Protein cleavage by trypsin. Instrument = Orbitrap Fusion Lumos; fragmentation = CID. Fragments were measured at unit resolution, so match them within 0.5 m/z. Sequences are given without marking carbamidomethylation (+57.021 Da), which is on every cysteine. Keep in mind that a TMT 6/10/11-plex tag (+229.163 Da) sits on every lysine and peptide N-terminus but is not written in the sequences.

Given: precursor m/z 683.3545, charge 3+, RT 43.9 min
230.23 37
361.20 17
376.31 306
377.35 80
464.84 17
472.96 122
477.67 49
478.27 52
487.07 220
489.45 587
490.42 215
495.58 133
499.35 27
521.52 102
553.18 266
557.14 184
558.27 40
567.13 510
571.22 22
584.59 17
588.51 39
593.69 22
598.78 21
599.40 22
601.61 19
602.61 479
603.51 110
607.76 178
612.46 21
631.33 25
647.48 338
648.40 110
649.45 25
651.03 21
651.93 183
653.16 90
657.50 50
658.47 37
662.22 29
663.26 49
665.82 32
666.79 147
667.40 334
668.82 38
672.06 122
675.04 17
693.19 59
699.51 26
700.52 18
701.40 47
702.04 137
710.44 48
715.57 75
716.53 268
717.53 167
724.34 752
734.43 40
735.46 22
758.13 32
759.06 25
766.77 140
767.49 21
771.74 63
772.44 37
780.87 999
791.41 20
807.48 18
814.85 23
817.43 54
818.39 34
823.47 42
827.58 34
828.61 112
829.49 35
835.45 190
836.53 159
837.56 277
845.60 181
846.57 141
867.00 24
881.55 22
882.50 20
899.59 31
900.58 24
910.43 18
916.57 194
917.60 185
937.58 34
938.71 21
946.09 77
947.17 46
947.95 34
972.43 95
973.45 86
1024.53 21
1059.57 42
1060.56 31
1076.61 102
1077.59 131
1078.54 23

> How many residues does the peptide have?
14 residues.

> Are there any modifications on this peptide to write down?
No, nothing to report.

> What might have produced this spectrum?
SSQDSTHCAENLLK
Confidence in the match: near certain, 99%

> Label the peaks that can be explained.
{"y1": 376.31, "y2": 489.45, "y4": 716.53, "y5": 845.60, "y6": 916.57, "y7": 1076.61, "y8^2": 607.76, "y10^2": 701.40, "b4": 647.48, "b5": 734.43, "b6": 835.45, "b7": 972.43, "b7^2": 487.07, "b8^2": 567.13, "b10^2": 666.79, "y4-17": 699.51, "y5-18": 827.58, "y6-17": 899.59, "b6-18": 817.43, "y3 or b9^2": 602.61, "y5-17 or b13-17^2": 828.61, "y1 isotope": 377.35, "y2 isotope": 490.42, "b4 isotope": 648.40, "b5 isotope": 735.46}

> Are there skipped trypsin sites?
None were missed.

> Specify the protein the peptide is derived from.
DNA repair protein XRCC1 (XRCC1, P18887), residues 13 to 26.

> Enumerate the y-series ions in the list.
y1, y2, y4, y5, y6, y7, y8 and y10.